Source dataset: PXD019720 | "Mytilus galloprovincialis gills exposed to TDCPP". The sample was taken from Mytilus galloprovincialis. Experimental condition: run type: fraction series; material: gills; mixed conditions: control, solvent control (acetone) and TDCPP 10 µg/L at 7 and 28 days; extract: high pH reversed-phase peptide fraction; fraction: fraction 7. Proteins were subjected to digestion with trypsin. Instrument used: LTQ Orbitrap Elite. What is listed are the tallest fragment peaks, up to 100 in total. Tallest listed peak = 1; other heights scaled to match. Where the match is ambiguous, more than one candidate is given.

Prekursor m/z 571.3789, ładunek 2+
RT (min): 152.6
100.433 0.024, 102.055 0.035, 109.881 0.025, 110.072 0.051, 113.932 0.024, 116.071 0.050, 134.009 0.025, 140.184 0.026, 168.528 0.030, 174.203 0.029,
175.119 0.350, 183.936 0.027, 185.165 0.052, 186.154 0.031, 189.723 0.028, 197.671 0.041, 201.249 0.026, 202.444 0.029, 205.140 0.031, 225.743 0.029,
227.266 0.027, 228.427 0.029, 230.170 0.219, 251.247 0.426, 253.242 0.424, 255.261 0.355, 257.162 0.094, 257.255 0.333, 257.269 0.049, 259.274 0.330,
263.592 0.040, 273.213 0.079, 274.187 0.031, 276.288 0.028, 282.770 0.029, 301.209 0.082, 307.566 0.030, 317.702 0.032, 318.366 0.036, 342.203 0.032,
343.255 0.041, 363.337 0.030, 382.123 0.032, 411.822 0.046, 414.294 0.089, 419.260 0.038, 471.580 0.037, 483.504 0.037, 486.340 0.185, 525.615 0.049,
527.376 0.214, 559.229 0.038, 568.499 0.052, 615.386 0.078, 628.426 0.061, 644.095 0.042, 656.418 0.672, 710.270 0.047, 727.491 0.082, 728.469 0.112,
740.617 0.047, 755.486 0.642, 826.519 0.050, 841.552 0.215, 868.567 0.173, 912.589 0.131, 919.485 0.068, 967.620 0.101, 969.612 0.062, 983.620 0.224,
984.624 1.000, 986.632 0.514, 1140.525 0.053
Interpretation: [+229.1629]-ALLEVIVR
Posterior probability: 99%
Could also be: none close
Modified residues: a TMT 6/10/11-plex tag on the N-terminus; Molecular formula: C50[13C]4H97N12[15N]O13; Monoisotopic mass: 1140.7433 Da; Precursor mass error: -0.1 ppm; Matched intensity: 39%; Bonds covered: 7 of 7; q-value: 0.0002; Protein: Calponin-homology (CH) domain-containing protein (MGAL_10B049291, A0A8B6DES3); Species: Mytilus galloprovincialis; Order taken from the database: none
What each peak is: 102.06 -> imm E, 175.12 -> y1, 230.17 -> cleaved tag, 257.16 -> y2-NH3, 273.21 -> a1, 274.19 -> y2, 301.21 -> b1, 342.20 -> internal LEV, 414.29 -> b2, 486.34 -> y4, 527.38 -> b3, 615.39 -> y5, 628.43 -> a4, 656.42 -> b4, 727.49 -> a5, 728.47 -> y6, 755.49 -> b5, 841.55 -> y7, 868.57 -> b6